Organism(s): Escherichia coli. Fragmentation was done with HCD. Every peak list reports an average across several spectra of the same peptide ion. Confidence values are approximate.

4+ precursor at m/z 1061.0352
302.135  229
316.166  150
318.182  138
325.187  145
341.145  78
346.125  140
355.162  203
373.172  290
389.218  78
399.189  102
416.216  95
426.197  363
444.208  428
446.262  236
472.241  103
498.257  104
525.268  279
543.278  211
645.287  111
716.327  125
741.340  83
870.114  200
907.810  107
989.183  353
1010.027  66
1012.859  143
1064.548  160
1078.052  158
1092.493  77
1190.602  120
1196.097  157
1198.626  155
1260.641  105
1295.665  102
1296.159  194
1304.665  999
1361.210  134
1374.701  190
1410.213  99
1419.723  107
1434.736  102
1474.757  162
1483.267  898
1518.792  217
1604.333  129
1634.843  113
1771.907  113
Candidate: ATEAAVSEEFGLAPFLPDQIHFVHSQELLSRYPDLDAK - good, 90%
Modified residues: none
Formula: C193H290N48O60
Calculated mass: 4240.1117 Da
Backbone bonds with an ion: 16 of 37
From protein: Aspartate--ammonia ligase (asnA, P00963)
Protein positions: 146-183
Residues the ladder does not order: A1-E3, S7-G11, P17-D18, Q19-I20, H21-V23, S25-L29, S30-D34, L35-K38
Annotated peaks:
y4 446.262
y9 1064.548
y14 1634.843
y15 1771.907
y18^2+ 1078.052
y20^2+ 1198.626
y22^2+ 1304.665
y22^3+ 870.114
y23^2+ 1361.210
y23^3+ 907.810
y24^2+ 1434.736
y25^2+ 1483.267
y25^3+ 989.183
y26^2+ 1518.792
y26^3+ 1012.859
b3 302.135
b4 373.172
b5 444.208
b6 543.278
b11 1092.493
y22-NH3^2+ 1296.159
y25-NH3^2+ 1474.757
b4-H2O 355.162
b5-H2O 426.197
b6-H2O 525.268
b8-H2O 741.340
a5 416.216
int APF 316.166
int FGL 318.182
int PDQ 341.145
int SEE 346.125
int FGLA 389.218